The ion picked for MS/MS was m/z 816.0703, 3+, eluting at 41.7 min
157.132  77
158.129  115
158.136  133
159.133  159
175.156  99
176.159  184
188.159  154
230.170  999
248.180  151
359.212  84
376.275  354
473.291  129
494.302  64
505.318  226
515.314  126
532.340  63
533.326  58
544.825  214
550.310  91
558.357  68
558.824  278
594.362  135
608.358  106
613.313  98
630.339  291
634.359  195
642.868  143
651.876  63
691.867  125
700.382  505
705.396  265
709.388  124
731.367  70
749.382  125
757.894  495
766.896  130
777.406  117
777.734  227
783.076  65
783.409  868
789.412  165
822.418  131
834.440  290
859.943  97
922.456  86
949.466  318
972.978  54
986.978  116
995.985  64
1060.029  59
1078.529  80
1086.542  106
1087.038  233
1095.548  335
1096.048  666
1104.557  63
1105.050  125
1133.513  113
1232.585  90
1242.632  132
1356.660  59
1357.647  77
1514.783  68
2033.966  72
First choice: [TMT6plex]-ERDK[TMT6plex]EVS[Phospho]DDEAEEK[TMT6plex], probability 0.99
Mods: a TMT 6/10/11-plex tag on the N-terminus, a TMT 6/10/11-plex tag on K4, phosphorylation on S7 and a TMT 6/10/11-plex tag on K14; Molecular formula: C90[13C]12H168N22[15N]3O41P; Calculated monoisotopic mass: 2445.1881 Da; Error: +0.4 ppm; Backbone bonds with an ion: 12 of 13; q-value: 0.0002; Precursor neutral mass: 2445.189 Da; Residues the ladder does not order: S7-D8
Identified fragments: whole tag = 230.170; b(1) = 359.212; y(1) = 376.275; int DK[TMT6plex] = 473.291; b(4) 2+ = 494.302; y(2) = 505.318; b(2) = 515.314; b(5)-NH3 2+ = 550.310; b(5) 2+ = 558.824; b(6) 2+ = 608.358; b(3)-NH3 = 613.313; b(3) = 630.339; y(3) = 634.359; b(7)-H3PO4 2+ = 642.868; b(8)-H3PO4 2+ = 700.382; y(4) = 705.396; b(9)-H3PO4 2+ = 757.894; prec-H3PO4 3+ = 783.409; b(10)-H3PO4 2+ = 822.418; y(5) = 834.440; y(11)-H3PO4 2+ = 859.943; b(12)-H3PO4 2+ = 922.456; y(6) = 949.466; b(13)-H3PO4 2+ = 986.978; y(8)-H3PO4 = 1133.513; y(9)-H3PO4 = 1232.585; b(9)-H3PO4 = 1514.783

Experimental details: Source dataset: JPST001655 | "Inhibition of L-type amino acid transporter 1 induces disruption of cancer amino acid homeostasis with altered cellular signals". The sample material stems from Homo sapiens. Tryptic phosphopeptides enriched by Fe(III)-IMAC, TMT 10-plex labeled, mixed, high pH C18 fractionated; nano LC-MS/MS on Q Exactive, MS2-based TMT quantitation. Experimental condition: material: biliary tract cancer cells; strain: KKU-213; time: 30 min; extract: Fe(III)-IMAC phosphopeptide enrichment. The proteins underwent trypsin digestion. MS instrument: Q Exactive.